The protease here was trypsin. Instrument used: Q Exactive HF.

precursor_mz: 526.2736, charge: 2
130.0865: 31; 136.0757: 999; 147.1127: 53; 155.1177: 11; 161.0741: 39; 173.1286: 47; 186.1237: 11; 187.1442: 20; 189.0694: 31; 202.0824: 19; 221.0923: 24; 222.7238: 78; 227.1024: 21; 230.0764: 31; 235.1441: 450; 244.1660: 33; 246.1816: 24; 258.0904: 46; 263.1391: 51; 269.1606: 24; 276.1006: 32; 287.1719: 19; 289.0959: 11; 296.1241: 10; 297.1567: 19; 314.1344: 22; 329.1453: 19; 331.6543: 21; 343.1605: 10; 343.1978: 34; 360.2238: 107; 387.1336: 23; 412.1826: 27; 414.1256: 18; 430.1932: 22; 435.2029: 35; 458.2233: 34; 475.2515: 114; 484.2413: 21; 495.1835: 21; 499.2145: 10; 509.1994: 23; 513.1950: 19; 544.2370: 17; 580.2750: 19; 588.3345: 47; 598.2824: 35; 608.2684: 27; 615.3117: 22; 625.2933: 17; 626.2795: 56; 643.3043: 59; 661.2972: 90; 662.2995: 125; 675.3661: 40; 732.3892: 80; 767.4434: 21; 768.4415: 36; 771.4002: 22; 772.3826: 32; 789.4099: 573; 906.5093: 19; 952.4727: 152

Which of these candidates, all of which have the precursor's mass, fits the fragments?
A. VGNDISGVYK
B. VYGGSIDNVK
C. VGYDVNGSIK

B

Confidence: almost certain, 99%
Marked peaks:
* 147.1127 = y1
* 246.1816 = y2
* 360.2238 = y3
* 475.2515 = y4
* 588.3345 = y5
* 675.3661 = y6
* 732.3892 = y7
* 789.4099 = y8
* 952.4727 = y9
* 263.1391 = b2
* 130.0865 = y1-NH3
* 343.1978 = y3-NH3
* 458.2233 = y4-NH3
* 771.4002 = y8-H2O
* 772.3826 = y8-NH3
* 235.1441 = a2
* 202.0824 = internal GGS
* 221.0923 = internal YG
* 230.0764 = internal DN
* 329.1453 = internal DNV
* 343.1605 = internal IDN
* 430.1932 = internal SIDN
* 136.0757 = imm. Y